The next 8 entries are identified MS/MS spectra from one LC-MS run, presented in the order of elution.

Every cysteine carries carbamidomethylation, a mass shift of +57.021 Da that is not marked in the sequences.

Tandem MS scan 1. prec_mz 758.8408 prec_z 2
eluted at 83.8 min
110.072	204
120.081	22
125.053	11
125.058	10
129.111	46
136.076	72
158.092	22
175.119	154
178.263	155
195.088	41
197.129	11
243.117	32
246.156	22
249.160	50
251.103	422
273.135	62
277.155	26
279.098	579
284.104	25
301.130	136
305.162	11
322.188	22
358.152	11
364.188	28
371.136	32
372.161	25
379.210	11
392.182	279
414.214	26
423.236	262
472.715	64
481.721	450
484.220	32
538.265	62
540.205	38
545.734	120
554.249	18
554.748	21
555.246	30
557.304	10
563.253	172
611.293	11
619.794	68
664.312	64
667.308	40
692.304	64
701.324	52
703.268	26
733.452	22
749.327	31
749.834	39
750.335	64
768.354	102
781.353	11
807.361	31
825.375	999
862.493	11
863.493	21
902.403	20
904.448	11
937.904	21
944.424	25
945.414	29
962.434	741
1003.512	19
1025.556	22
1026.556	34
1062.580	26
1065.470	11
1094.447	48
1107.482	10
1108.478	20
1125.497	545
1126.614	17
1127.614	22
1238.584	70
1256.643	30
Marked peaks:
175.12 y1
322.19 y2
423.24 y3
538.27 y4
667.31 y5
768.35 y6
825.38 y7
962.43 y8
481.72 y8++
1125.50 y9
563.25 y9++
1238.58 y10
619.79 y10++
701.32 y11++
279.10 b2
392.18 b3
555.25 b4
692.30 b5
749.33 b6
1094.45 b9
158.09 y1-NH3
305.16 y2-NH3
807.36 y7-H2O
944.42 y8-H2O
945.41 y8-NH3
472.72 y8-H2O++
1107.48 y9-H2O
1108.48 y9-NH3
554.25 y9-H2O++
251.10 a2
364.19 a3
664.31 a5
749.83 prec-H2O++
195.09 internal HG
249.16 internal YI-CO
273.14 internal YH-CO
277.16 internal YI
301.13 internal YH
358.15 internal YHG
414.21 internal IYH
110.07 imm. H
120.08 imm. F
136.08 imm. Y
554.75 y9-H2O++ M+1
750.34 prec-H2O++ M+1
Candidate sequences:
1. DYIYHGTEDTFR (high, 99%)
Mods: none
Formula: C68H93N17O23
Monoisotopic mass: 1515.6630 Da
Share of listed intensity explained: 87%
Cleavages seen: 11 of 11
From protein: Methyltransferase protein (RHE_CH00772, Q2KC50)

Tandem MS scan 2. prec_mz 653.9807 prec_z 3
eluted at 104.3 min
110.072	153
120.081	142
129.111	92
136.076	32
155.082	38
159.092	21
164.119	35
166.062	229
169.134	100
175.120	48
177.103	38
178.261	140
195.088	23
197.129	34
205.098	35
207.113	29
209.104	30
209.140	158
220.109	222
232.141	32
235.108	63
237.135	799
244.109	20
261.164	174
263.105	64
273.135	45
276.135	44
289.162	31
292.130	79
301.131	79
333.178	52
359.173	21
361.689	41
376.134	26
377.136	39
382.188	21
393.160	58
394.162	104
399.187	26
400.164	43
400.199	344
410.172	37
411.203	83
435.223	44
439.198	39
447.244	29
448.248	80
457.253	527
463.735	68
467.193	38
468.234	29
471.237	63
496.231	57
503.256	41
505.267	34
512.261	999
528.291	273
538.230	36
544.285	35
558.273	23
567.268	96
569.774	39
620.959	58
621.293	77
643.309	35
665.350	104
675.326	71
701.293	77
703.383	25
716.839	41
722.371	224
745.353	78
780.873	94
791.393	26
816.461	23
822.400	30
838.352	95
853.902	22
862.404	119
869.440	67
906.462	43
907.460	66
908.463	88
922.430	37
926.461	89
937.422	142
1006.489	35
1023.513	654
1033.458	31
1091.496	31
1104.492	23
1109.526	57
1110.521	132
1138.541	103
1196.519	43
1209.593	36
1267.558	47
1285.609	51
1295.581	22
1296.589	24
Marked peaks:
175.12 y1
232.14 y2
289.16 y3
457.25 y5
528.29 y6
665.35 y7
333.18 y7++
722.37 y8
361.69 y8++
869.44 y9
435.22 y9++
926.46 y10
463.74 y10++
1023.51 y11
512.26 y11++
1138.54 y12
569.77 y12++
1285.61 y13
643.31 y13++
745.35 y15++
780.87 y16++
862.40 y17++
620.96 y18+++
237.14 b2
400.20 b3
471.24 b4
675.33 b6
822.40 b7
937.42 b8
1091.50 b10
1295.58 b12
1006.49 y11-NH3
382.19 b3-H2O
209.14 a2
155.08 internal PG
177.10 internal GF-CO
195.09 internal GH
205.10 internal GF
207.11 internal YA-CO
209.10 internal HA
235.11 internal YA
263.11 internal FD
273.14 internal HY-CO
276.14 internal AGF
292.13 internal YAG
301.13 internal HY
359.17 internal PGFG
410.17 internal FFD
439.20 internal YAGF
467.19 internal GFFD
496.23 internal PGFGH
567.27 internal PGFGHA
110.07 imm. H
120.08 imm. F
136.08 imm. Y
621.29 y18+++ M+1
1296.59 b12 M+1
Candidate sequences:
1. VHYAGFFDPGFGHAPAGGR (high, 99%)
Mods: none
Formula: C92H122N26O23
Monoisotopic mass: 1958.9176 Da
Share of listed intensity explained: 72%
Cleavages seen: 16 of 18
From protein: 2`-deoxycytidine 5`-triphosphate deaminase protein (dcd, Q2KCU3)

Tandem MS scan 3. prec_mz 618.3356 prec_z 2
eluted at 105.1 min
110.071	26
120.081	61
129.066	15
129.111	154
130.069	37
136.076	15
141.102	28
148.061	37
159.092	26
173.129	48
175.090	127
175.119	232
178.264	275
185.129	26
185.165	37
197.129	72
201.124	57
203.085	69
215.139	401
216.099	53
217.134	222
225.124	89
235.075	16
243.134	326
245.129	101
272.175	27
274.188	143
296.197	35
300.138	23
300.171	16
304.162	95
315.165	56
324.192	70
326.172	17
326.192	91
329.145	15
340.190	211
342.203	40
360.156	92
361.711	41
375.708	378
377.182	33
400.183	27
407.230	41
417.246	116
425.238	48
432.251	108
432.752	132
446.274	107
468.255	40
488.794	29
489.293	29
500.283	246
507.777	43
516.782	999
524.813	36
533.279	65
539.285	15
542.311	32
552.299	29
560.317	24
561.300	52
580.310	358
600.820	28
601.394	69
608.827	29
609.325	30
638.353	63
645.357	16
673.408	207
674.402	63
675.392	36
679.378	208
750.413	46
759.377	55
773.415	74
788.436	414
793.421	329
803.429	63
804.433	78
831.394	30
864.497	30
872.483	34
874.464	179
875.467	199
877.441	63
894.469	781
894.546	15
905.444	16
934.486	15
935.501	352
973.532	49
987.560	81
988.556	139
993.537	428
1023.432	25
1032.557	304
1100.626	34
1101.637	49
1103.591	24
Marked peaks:
175.12 y1
304.16 y2
417.25 y3
580.31 y4
679.38 y5
340.19 y5++
793.42 y6
894.47 y7
993.54 y8
243.13 b2
342.20 b3
877.44 y7-NH3
225.12 b2-H2O
324.19 b3-H2O
425.24 b4-H2O
539.29 b5-H2O
638.35 b6-H2O
215.14 a2
609.33 prec-H2O++
315.17 internal VTN
377.18 internal NVY
136.08 imm. Y
Candidate sequences:
1. ELVTNVYLER (high, 99%)
Mods: none
Formula: C55H90N14O18
Monoisotopic mass: 1234.6558 Da
Share of listed intensity explained: 36%
Cleavages seen: 8 of 9
From protein: glutathione-specific gamma-glutamylcyclotransferase (chaC, Q2K3N2)

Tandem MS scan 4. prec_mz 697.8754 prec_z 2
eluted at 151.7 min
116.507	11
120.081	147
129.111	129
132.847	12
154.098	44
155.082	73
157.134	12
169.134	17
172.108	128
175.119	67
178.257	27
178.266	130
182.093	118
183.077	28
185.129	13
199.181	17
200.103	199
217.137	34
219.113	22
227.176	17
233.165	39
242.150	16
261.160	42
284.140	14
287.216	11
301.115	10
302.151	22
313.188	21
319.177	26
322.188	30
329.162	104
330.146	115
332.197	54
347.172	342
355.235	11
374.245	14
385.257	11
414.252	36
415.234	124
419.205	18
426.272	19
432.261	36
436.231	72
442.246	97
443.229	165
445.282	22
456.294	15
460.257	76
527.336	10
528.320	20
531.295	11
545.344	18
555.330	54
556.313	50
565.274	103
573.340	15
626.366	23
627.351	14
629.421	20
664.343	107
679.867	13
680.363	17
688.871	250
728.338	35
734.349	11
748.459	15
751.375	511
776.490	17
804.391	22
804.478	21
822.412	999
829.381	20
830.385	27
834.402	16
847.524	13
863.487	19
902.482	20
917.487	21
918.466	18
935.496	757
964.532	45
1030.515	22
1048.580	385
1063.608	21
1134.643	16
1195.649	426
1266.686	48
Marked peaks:
175.12 y1
322.19 y2
436.23 y3
565.27 y4
664.34 y5
751.38 y6
822.41 y7
935.50 y8
1048.58 y9
1195.65 y10
1266.69 y11
200.10 b2
347.17 b3
460.26 b4
573.34 b5
419.21 y3-NH3
734.35 y6-NH3
917.49 y8-H2O
918.47 y8-NH3
182.09 b2-H2O
183.08 b2-NH3
329.16 b3-H2O
330.15 b3-NH3
442.25 b4-H2O
443.23 b4-NH3
555.33 b5-H2O
556.31 b5-NH3
626.37 b6-H2O
627.35 b6-NH3
172.11 a2
319.18 a3
432.26 a4
545.34 a5
688.87 prec-H2O++
157.13 internal LA-CO
185.13 internal LA
199.18 internal LL-CO
219.11 internal AF
227.18 internal LL
233.17 internal FL-CO
261.16 internal FL
332.20 internal AFL
374.25 internal FLL
445.28 internal AFLL
120.08 imm. F
Candidate sequences:
1. QAFLLASVENFR (high, 99%)
Mods: none
Formula: C64H99N17O18
Monoisotopic mass: 1393.7354 Da
Share of listed intensity explained: 83%
Cleavages seen: 11 of 11
From protein: Two-component response regulator protein (tcrX, Q2K547)

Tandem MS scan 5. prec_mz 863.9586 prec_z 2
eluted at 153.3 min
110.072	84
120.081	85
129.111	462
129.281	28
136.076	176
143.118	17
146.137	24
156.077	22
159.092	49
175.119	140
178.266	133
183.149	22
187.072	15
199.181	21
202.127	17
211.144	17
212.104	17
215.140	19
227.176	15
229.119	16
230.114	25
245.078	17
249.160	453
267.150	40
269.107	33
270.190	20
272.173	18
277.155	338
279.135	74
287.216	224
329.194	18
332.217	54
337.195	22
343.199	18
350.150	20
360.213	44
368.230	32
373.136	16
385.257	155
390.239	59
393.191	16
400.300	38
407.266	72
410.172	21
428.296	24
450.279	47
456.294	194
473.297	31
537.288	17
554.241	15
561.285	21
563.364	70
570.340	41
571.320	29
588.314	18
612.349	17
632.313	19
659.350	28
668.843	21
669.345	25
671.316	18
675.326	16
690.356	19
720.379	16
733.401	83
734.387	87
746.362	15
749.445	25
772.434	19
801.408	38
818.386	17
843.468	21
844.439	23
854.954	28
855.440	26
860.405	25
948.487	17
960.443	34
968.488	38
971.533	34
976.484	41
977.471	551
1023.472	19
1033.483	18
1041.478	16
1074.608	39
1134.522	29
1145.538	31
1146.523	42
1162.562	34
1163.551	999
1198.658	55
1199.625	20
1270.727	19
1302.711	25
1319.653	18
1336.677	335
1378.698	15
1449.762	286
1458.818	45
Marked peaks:
175.12 y1
720.38 y7
1074.61 y11
1302.71 y13
1458.82 y15
269.11 b2
554.24 b5
854.95 prec-H2O++
855.44 prec-NH3++
110.07 imm. H
120.08 imm. F
Candidate sequences:
1. HMGVEVGVVVGGGNIFR (fairly high, 90%)
Mods: none
Formula: C76H123N23O21S
Monoisotopic mass: 1725.8985 Da
Share of listed intensity explained: 8%
Cleavages seen: 6 of 16
From protein: Uridylate kinase (pyrH, Q2K8Y5)

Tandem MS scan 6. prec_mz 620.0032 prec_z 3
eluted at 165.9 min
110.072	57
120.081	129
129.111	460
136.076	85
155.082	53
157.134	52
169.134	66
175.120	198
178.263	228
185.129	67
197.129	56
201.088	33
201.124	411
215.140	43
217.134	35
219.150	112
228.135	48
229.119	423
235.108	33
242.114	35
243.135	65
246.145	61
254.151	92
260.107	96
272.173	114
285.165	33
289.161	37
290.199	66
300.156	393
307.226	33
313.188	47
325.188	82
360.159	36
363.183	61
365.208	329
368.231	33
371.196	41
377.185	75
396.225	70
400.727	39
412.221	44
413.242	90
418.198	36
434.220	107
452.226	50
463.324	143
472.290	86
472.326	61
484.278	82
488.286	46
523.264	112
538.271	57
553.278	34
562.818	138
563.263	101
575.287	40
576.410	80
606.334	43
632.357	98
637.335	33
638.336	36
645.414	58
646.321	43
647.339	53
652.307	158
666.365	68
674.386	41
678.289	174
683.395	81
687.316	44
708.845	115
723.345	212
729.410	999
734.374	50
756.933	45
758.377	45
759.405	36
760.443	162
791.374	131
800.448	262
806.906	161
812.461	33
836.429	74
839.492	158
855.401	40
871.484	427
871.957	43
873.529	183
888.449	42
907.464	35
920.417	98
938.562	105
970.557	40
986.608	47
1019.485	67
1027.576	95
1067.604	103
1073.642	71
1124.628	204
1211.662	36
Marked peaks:
175.12 y1
472.33 y4
632.36 y5
729.41 y6
365.21 y6++
800.45 y7
400.73 y7++
871.48 y8
970.56 y9
1027.58 y10
1124.63 y11
562.82 y11++
1211.66 y12
606.33 y12++
229.12 b2
300.16 b3
413.24 b4
484.28 b5
647.34 b6
734.37 b7
888.45 b9
201.12 a2
155.08 internal PG
157.13 internal LA-CO
185.13 internal LA
228.14 internal GVA
235.11 internal AY
242.11 internal SPG
254.15 internal PGV
325.19 internal PGVA
396.23 internal PGVAA
136.08 imm. Y
Candidate sequences:
1. DLALAYSPGVAAPCLAIR (high, 99%)
Mods: only the fixed ones
Formula: C83H136N22O24S
Monoisotopic mass: 1856.9819 Da
Share of listed intensity explained: 48%
Cleavages seen: 14 of 17
From protein: Malate dehydrogenase (Oxaloacetate decarboxylating) (NADP+) protein (dme, Q2K7Q1)

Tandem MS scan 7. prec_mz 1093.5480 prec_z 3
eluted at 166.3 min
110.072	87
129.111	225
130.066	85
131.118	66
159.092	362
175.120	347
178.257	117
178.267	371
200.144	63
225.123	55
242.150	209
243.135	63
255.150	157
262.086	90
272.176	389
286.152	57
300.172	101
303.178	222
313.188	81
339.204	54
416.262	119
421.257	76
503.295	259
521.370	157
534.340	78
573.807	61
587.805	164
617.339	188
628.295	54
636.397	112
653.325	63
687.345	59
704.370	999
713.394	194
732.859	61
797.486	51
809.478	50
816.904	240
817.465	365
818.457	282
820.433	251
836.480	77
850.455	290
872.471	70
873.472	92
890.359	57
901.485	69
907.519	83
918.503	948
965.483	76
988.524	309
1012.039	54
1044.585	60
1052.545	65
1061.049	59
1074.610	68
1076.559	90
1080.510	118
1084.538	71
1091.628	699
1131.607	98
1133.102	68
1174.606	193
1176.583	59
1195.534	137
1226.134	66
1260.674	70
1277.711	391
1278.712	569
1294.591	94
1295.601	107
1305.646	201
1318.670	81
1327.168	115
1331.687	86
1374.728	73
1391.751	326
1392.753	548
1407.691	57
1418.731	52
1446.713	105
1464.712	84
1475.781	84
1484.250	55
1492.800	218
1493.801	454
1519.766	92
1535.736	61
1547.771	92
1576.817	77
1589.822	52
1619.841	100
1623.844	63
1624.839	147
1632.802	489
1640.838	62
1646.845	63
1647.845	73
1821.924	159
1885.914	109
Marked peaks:
175.12 y1
713.39 y6
850.46 y7
965.48 y8
1080.51 y9
1195.53 y10
1407.69 y12
1464.71 y13
732.86 y13++
1535.74 y14
1632.80 y15
816.90 y15++
421.26 b4
534.34 b5
820.43 b8
988.52 b10
1174.61 b11
587.81 b11++
1305.65 b12
653.33 b12++
1418.73 b13
1547.77 b14
1646.85 b15
1446.71 y13-H2O
242.15 internal AGL
313.19 internal QAI
339.20 internal PAGL
110.07 imm. H
159.09 imm. W
1647.85 b15 M+1
Candidate sequences:
1. LAVHLNGDPAWMIEVPAGLVDDDHPEQAIR (high, 99%)
Mods: none
Formula: C145H224N40O45S
Monoisotopic mass: 3277.6190 Da
Share of listed intensity explained: 28%
Cleavages seen: 18 of 29
From protein: GDP-mannose pyrophosphatase (RHE_CH01485, Q2KA48)

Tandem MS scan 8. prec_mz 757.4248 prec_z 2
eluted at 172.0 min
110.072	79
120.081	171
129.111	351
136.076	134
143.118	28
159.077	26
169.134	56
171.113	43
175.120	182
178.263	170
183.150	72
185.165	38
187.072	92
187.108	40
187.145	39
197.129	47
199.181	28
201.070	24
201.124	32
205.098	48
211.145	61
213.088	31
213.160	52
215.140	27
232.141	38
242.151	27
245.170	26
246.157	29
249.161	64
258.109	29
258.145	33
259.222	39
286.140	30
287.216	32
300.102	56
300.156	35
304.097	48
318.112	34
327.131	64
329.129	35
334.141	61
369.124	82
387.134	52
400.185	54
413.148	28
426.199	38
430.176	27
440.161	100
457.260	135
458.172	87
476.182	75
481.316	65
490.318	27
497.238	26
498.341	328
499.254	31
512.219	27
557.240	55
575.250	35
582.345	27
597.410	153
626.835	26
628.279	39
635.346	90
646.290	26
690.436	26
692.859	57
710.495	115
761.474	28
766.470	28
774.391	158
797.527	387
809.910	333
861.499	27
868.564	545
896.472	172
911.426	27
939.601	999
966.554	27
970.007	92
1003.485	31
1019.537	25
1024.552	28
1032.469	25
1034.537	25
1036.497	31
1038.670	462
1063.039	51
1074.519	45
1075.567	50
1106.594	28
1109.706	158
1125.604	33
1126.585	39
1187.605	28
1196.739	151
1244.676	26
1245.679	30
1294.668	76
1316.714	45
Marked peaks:
175.12 y1
498.34 y4
597.41 y5
710.50 y6
797.53 y7
868.56 y8
939.60 y9
1038.67 y10
1109.71 y11
1196.74 y12
187.07 b2
318.11 b3
476.18 b5
575.25 b6
646.29 b7
481.32 y4-NH3
300.10 b3-H2O
387.13 b4-H2O
458.17 b5-H2O
557.24 b6-H2O
628.28 b7-H2O
159.08 a2
143.12 internal AV-CO
169.13 internal VP-CO
171.11 internal AV
183.15 internal PL-CO
185.17 internal LV-CO
197.13 internal VP
201.12 internal SL
211.15 internal PL
213.16 internal LV
242.15 internal AVA
258.15 internal SAV
Candidate sequences:
1. EGMSAVAASLVPLLR (high, 99%)
Mods: none
Formula: C66H116N18O20S
Monoisotopic mass: 1512.8334 Da
Share of listed intensity explained: 54%
Cleavages seen: 11 of 14
From protein: Probable transcriptional regulator protein, GntR family (RHE_CH01275, Q2KAQ6)

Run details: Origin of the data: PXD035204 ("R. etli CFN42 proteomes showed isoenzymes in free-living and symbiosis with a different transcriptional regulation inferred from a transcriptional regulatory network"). organism=Rhizobium etli CFN 42. Conditions of this sample: strain: CFN42; material: free-living cells; setting: free-living culture; time: 6 h growth; medium: minimal medium with ammonium chloride and succinate. Digest: trypsin. Instrument: LTQ, HCD.